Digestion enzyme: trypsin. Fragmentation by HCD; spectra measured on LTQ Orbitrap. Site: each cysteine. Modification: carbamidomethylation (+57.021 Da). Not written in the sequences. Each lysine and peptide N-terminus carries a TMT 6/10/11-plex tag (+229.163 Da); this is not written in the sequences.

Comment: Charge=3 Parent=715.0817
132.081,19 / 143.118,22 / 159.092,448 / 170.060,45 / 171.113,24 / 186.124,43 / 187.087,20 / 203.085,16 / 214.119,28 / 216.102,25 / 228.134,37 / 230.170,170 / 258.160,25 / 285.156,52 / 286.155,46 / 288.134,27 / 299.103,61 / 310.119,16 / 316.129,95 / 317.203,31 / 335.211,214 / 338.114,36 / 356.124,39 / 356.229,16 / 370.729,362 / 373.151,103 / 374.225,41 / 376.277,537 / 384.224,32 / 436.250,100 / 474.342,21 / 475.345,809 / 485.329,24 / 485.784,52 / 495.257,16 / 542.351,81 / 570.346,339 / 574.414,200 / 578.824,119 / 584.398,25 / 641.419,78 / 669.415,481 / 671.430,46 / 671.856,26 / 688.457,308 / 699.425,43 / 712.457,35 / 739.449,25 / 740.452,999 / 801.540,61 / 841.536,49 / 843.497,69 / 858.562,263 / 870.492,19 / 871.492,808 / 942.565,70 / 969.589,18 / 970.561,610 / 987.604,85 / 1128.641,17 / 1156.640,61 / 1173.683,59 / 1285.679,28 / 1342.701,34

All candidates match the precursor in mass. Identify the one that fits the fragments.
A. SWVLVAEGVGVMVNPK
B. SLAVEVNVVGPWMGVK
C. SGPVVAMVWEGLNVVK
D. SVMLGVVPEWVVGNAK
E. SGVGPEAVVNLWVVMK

Answer: C, SGPVVAMVWEGLNVVK.

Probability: 0.99
Peak assignments:
mz,ion
143.118,int(VA-CO)
159.092,immonium W
171.113,int(VA)
186.124,int(NV-CO)
203.085,int(AM)
214.119,int(NV)
228.134,int(LN)
230.170,whole tag
258.160,int(VW-CO)
285.156,int(GLN)
286.155,int(VW)
288.134,int(WE-CO)
316.129,int(WE)
317.203,b1
373.151,int(WEG)
374.225,b2
376.277,y1
384.224,int(GLNV)
475.345,y2
542.351,a4
570.346,b4
574.414,y3
641.419,a5
669.415,b5
671.430,y4-NH3
688.457,y4
712.457,a6
740.452,b6
801.540,y5
841.536,y6-NH3
843.497,a7
858.562,y6
871.492,b7
942.565,a8
969.589,y7-H2O
970.561,b8
987.604,y7
1128.641,a9
1156.640,b9
1173.683,y8
1285.679,b10
1342.701,b11